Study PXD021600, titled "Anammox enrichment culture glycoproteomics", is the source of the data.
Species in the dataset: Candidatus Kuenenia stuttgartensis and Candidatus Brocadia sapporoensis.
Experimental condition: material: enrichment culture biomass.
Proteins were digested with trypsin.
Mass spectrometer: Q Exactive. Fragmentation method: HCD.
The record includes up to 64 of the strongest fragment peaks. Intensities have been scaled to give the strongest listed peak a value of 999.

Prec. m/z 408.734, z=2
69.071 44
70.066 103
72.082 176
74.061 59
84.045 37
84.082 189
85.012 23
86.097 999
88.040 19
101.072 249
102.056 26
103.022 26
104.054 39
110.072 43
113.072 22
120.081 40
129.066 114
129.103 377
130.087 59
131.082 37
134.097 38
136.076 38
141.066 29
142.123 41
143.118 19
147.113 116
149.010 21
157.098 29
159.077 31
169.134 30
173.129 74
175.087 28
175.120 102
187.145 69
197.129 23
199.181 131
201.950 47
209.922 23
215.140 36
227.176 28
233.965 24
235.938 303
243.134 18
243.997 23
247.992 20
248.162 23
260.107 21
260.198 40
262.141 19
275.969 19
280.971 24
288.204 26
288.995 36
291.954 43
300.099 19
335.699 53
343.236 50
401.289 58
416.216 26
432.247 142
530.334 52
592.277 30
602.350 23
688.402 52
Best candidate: GAGTELLR 0.99
Molecular formula: C34H61N11O12
Monoisotopic mass: 815.4501 Da
Explained intensity: 38%
From protein: Putative VacJ lipoprotein (vacJ, Q1Q2A2)
Position in protein: 201-208
Protein's organism: Kuenenia stuttgartiensis
Fragment matches:
* 74.061 = imm T
* 84.045 = imm E-18
* 86.097 = imm L/I
* 101.072 = a2
* 102.056 = imm E
* 129.066 = b2
* 175.120 = y1
* 288.204 = y2
* 335.699 = y6-18^2
* 401.289 = y3
* 530.334 = y4
* 688.402 = y6